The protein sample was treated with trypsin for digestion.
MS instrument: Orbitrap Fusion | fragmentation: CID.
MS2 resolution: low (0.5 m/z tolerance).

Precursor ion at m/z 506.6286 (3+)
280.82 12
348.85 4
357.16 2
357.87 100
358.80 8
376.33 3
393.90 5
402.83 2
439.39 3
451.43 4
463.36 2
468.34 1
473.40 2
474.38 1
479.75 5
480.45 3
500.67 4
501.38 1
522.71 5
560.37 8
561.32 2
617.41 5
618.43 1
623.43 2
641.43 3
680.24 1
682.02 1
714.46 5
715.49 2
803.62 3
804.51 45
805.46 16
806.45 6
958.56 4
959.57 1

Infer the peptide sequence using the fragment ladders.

The neutral mass of the precursor (m/z 506.6286, 3+) is 1516.864 Da.

From a start of water plus a proton (19.018), the y ions read from the C-terminal end:
y1 376.33: +357.31 = K(+229.16)
y2 463.36: +87.03 = S
y3 560.37: +97.01 = P
y4 617.41: +57.04 = G
y5 714.46: +97.05 = P
Delta (MH+ - last y): 803.41 = a gap, left open

b fragments, read from the N-terminus, starting with one proton (1.007):
b? 641.43: +640.42 = a gap, left open
b? 804.51: +163.08 = Y
b? 958.56: +154.05 = possibly G + P
The last b ion falls 541.30 short of MH+ minus water, which corresponds to a gap, left open

Reading, N- to C-terminus: [gap 640.42]YPGPSK[TMT6plex] (unresolved stretches are given as masses).

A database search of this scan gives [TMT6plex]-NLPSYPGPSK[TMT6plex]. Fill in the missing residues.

640.42: [TMT6plex]-NLPS, 640.375 by calculation
The peptide's calculated mass is 1516.866 Da.

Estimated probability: 0.99
Annotated peaks:
* 376.33 = y1
* 463.36 = y2
* 560.37 = y3
* 280.82 = y3^2
* 617.41 = y4
* 714.46 = y5
* 357.87 = y5^2
* 641.43 = b4
* 804.51 = b5
* 451.43 = b6^2
* 958.56 = b7
* 479.75 = b7^2
* 348.85 = y5-H2O^2
* 393.90 = b5-H2O^2
* 500.67 = precursor-H2O^3
* 561.32 = y3 M+1
* 618.43 = y4 M+1
* 715.49 = y5 M+1
* 805.46 = b5 M+1
* 959.57 = b7 M+1